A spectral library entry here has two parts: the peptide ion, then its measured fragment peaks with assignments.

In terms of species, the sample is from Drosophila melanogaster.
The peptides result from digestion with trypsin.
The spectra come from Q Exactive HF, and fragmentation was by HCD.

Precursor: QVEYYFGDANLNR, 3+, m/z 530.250
m=110.072 i=5
m=120.081 i=100 = Imm-F
m=121.299 i=3
m=123.721 i=3
m=129.066 i=5
m=129.102 i=7
m=130.087 i=5
m=133.061 i=18
m=136.076 i=48 = Imm-Y
m=142.025 i=4
m=147.113 i=9
m=159.077 i=5 = int(DA-CO)
m=164.712 i=3
m=164.727 i=4
m=175.119 i=15 = y1
m=182.130 i=4
m=183.113 i=6
m=185.166 i=4
m=187.071 i=4 = int(DA)
m=187.143 i=5
m=193.321 i=4
m=199.181 i=7
m=200.140 i=9 = a2
m=213.033 i=5
m=216.097 i=4
m=217.723 i=11
m=226.082 i=4
m=227.065 i=5
m=228.135 i=9 = b2
m=229.119 i=4 = int(VE)
m=244.093 i=52 = int(GDA)
m=246.800 i=3
m=272.135 i=4 = y2-NH3
m=277.142 i=4
m=278.370 i=4
m=283.143 i=6
m=286.089 i=4
m=289.162 i=11 = y2
m=292.127 i=5
m=293.114 i=5 = int(EY)
m=303.466 i=11
m=303.509 i=7
m=318.191 i=11
m=319.199 i=6
m=320.124 i=6 = int(FGD)
m=332.801 i=4
m=339.164 i=8 = b3-H2O
m=340.151 i=11 = b3-NH3
m=357.175 i=22 = b3
m=392.182 i=4 = int(VEY)
m=402.245 i=15 = y3
m=423.395 i=4
m=432.280 i=5
m=465.202 i=4
m=475.224 i=6
m=499.259 i=6 = y4-NH3
m=502.229 i=10 = b4-H2O
m=503.219 i=8 = b4-NH3
m=516.288 i=32 = y4
m=519.316 i=6
m=520.241 i=17 = b4
m=527.257 i=5
m=552.497 i=4
m=587.327 i=32 = y5
m=590.353 i=28
m=629.298 i=5
m=655.313 i=4 = a5
m=665.298 i=10 = b5-H2O
m=666.283 i=5 = b5-NH3
m=683.305 i=10 = b5
m=702.353 i=17 = y6
m=703.443 i=33
m=741.359 i=4 = y7-H2O
m=742.351 i=9 = y7-NH3
m=759.374 i=50 = y7
m=816.524 i=38
m=844.472 i=6
m=906.460 i=8
m=983.072 i=5
Probability correct: 99%